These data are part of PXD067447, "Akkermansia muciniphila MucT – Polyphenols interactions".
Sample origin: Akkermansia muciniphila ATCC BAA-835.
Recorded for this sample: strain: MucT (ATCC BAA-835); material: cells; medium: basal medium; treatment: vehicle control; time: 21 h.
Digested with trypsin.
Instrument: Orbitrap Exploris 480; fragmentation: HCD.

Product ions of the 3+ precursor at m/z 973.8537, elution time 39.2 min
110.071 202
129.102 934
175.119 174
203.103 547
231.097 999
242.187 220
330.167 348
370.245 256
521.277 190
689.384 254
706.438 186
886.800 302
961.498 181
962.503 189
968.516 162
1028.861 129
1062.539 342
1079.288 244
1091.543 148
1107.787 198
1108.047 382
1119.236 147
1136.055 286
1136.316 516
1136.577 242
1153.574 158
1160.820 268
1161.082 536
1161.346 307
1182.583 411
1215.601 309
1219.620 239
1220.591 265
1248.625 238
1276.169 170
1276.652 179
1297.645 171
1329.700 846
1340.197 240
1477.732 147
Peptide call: IKQINEALAKYGIGSIEEAEQLC[+71.0371]LSK
Match confidence: 40%
Peak assignments:
110.071 202 n/a
129.102 934 y1-18
175.119 174 n/a
203.103 547 n/a
231.097 999 n/a
242.187 220 b2
330.167 348 n/a
370.245 256 b3
521.277 190 y4
689.384 254 n/a
706.438 186 n/a
886.800 302 n/a
961.498 181 n/a
962.503 189 y8
968.516 162 n/a
1028.861 129 n/a
1062.539 342 n/a
1079.288 244 n/a
1091.543 148 y9
1107.787 198 n/a
1108.047 382 n/a
1119.236 147 n/a
1136.055 286 n/a
1136.316 516 n/a
1136.577 242 n/a
1153.574 158 y21-17^2
1160.820 268 n/a
1161.082 536 n/a
1161.346 307 n/a
1182.583 411 n/a
1215.601 309 n/a
1219.620 239 n/a
1220.591 265 y10
1248.625 238 n/a
1276.169 170 n/a
1276.652 179 n/a
1297.645 171 n/a
1329.700 846 n/a
1340.197 240 n/a
1477.732 147 y13